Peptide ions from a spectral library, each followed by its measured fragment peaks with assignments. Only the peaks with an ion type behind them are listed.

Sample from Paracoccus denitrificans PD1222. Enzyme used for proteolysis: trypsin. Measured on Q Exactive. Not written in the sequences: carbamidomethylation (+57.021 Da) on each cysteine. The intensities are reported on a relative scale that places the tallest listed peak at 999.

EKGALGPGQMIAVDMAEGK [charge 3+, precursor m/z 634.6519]
> (147.11 118) (y1)
> (155.08 61) (int GP)
> (157.13 57) (int AL-CO)
> (173.09 114) (int AE-CO)
> (185.09 145) (b4-NH3^2)
> (185.13 57) (int AL)
> (186.09 137) (int GQ)
> (186.12 61) (y2-H2O)
> (187.07 46) (int EG)
> (187.11 54) (y2-NH3)
> (201.09 152) (int AE)
> (204.13 238) (y2)
> (240.13 131) (b2-H2O)
> (283.14 195) (int PGQ)
> (286.14 109) (int AVD)
> (315.17 149) (b3)
> (333.18 120) (y3)
> (340.16 189) (int GPGQ)
> (404.21 175) (y4)
> (414.18 46) (int PGQM)
> (417.18 69) (int AVDM)
> (419.73 52) (b9^2)
> (481.28 140) (b5-H2O)
> (499.29 56) (b5)
> (535.25 195) (y5)
> (538.30 149) (b6-H2O)
> (556.31 110) (b6)
> (650.28 398) (y6)
> (710.39 45) (b8)
> (749.35 454) (y7)
> (820.39 999) (y8)
> (838.44 343) (b9)
> (933.48 334) (y9)
> (951.48 115) (b10-H2O)
> (969.48 290) (b10)
> (1064.51 159) (y10)
ID confidence: 99%

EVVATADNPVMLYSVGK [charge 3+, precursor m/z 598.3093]
> (129.10 291) (y1-H2O)
> (130.09 117) (y1-NH3)
> (136.08 280) (Y immonium)
> (143.12 88) (int VA-CO)
> (145.10 133) (int AT-CO)
> (147.11 213) (y1)
> (155.08 151) (int AT-H2O)
> (169.13 309) (int PV-CO)
> (171.11 130) (int VA)
> (173.09 228) (int AT)
> (197.13 199) (int PV)
> (201.12 839) (a2)
> (204.13 366) (y2)
> (211.11 117) (b2-H2O)
> (217.14 165) (int ML-CO)
> (229.12 443) (b2)
> (230.08 90) (int DN)
> (245.13 102) (int ML)
> (254.15 112) (int VAT-H2O)
> (272.16 76) (int VAT)
> (303.20 213) (y3)
> (310.18 272) (b3-H2O)
> (359.16 84) (int ATAD)
> (381.21 127) (b4-H2O)
> (390.23 335) (y4)
> (402.16 92) (int TADN)
> (482.26 110) (b5-H2O)
> (495.23 77) (int MLYS)
> (497.28 93) (y9^2)
> (535.29 91) (y5-H2O)
> (553.30 467) (y5)
> (666.38 379) (y6)
> (782.36 142) (b8-H2O)
> (797.42 999) (y7)
> (800.38 173) (b8)
> (896.49 118) (y8)
> (993.55 319) (y9)
ID confidence: 99%

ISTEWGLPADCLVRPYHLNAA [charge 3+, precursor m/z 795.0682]
> (173.13 281) (a2)
> (183.11 98) (b2-H2O)
> (201.12 358) (b2)
> (284.13 347) (int PAD)
> (284.16 364) (b3-H2O)
> (300.12 119) (int STE-H2O)
> (318.13 82) (int STE)
> (355.14 91) (int EWG-H2O)
> (373.15 119) (int EWG)
> (397.21 101) (int LPAD)
> (413.20 146) (b4-H2O)
> (431.22 140) (b4)
> (474.20 113) (int TEWG)
> (504.21 74) (int STEW)
> (525.28 90) (y5)
> (656.30 128) (b6-H2O)
> (674.31 95) (b6)
> (785.39 126) (y7)
> (790.39 369) (y14-NH3^2)
> (798.91 868) (y14^2)
> (799.40 999) (y14^2 isotope)
> (839.93 90) (b15-NH3^2)
> (875.45 97) (y16-NH3^2)
> (883.95 284) (y16^2)
> (941.50 237) (y8)
> (976.99 100) (y17^2)
> (1313.67 248) (y11)
> (1428.71 99) (y12)
> (1596.80 353) (y14)
> (1597.79 402) (y14 isotope)
ID confidence: 99%